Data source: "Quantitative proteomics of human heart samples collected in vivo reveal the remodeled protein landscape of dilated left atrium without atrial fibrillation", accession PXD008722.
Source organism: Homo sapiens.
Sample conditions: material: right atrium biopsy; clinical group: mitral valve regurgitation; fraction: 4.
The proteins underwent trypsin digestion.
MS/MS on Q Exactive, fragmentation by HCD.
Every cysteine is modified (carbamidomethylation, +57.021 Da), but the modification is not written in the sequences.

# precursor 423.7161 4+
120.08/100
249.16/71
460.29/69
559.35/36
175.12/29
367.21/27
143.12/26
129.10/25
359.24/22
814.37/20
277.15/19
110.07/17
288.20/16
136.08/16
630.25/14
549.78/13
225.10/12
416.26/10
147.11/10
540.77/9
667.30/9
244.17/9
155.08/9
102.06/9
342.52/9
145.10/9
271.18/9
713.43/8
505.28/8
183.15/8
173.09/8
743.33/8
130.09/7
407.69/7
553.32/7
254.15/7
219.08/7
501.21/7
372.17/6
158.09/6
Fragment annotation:
175.12	y1
288.20	y2
359.24	y3
460.29	y4
559.35	y5
372.17	b3
501.21	b4
630.25	b5
743.33	b6
814.37	b7
407.69	b7 2+
667.30	b12 2+
158.09	y1-NH3
271.18	y2-NH3
713.43	y7-H2O
145.10	int(AT-CO)
155.08	int(AT-H2O)
173.09	int(AT)
219.08	int(AM[Oxidation])
225.10	int(SH)
102.06	E immonium
110.07	H immonium
120.08	F immonium
Putative peptide: FSHEEIAM[Oxidation]ATVTALR (prob. 99%)
Elemental formula: C73H118N20O24S
Theoretical neutral mass: 1690.8349 Da
Error: +0.3 ppm
Matched intensity: 61%
Bonds covered: 10 of 14
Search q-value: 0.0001
Taxon: Homo sapiens
Observed mass: 1690.835 Da